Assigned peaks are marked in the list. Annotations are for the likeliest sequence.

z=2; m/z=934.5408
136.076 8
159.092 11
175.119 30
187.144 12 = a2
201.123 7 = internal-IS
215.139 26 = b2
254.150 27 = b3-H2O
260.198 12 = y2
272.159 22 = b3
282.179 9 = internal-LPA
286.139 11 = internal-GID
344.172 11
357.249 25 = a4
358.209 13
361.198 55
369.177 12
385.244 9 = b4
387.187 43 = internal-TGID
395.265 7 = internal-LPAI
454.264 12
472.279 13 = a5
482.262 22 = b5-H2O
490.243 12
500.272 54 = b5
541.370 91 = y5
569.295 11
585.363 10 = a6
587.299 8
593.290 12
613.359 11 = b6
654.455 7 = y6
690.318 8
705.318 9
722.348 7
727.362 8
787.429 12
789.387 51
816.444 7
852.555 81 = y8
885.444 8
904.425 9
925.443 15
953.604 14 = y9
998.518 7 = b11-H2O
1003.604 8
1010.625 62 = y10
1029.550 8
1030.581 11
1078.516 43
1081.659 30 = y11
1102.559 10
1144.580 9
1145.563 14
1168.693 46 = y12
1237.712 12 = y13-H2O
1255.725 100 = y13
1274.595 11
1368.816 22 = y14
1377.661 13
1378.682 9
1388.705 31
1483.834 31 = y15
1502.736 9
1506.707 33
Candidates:
1) ITGIDISSAGTPTLPAILK [99%]
Modifications: none
Chemical formula: C84H146N20O27
Share of listed intensity explained: 60%
Bonds covered: 13 of 18
Protein: ParB/Sulfiredoxin domain-containing protein (Pden_3840, A1B8R2)
Residues: 394-412
Species: Paracoccus denitrificans
Order not fixed by the main ion series: I1-T2, P12-T13, P15-I17, L18-K19

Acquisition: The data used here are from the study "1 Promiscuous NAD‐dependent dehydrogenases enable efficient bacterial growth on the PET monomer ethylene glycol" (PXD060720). The specimen is from Paracoccus denitrificans SD1. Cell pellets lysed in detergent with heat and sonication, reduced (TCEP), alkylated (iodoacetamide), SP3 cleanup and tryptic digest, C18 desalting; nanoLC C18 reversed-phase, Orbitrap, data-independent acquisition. Recorded for this sample: material: cells. The sample was digested using trypsin. Peptides were fragmented with HCD and the spectra were recorded on Orbitrap Exploris 480.